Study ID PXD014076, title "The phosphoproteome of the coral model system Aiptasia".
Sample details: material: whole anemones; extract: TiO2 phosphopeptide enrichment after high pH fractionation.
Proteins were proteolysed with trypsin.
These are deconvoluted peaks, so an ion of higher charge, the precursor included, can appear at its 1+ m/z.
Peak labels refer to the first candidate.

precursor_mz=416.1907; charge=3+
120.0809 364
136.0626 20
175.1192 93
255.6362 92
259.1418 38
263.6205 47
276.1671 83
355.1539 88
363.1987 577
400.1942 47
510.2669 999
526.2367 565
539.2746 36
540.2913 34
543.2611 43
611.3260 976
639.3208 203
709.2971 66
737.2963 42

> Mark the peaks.
imm. F at 120.0809; y1 at 175.1192; y4++ at 255.6362; y2-NH3 at 259.1418; b6-H3PO4++ at 263.6205; y2 at 276.1671; y3 at 363.1987; b4 at 400.1942; y4 at 510.2669; b6-H3PO4 at 526.2367; y10-H3PO4++ at 539.2746; b7-H3PO4 at 639.3208; b7 at 737.2963

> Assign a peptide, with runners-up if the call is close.
AGRDS[+79.9663]GIFSTR
ID confidence: 99%

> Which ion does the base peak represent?
It is y4 at m/z 510.2669: the last 4 residues (FSTR), charge 1+.

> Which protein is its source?
Ankyrin (A0A913WWW2), residues 867 to 877 (other genes whose proteins hold it: 1).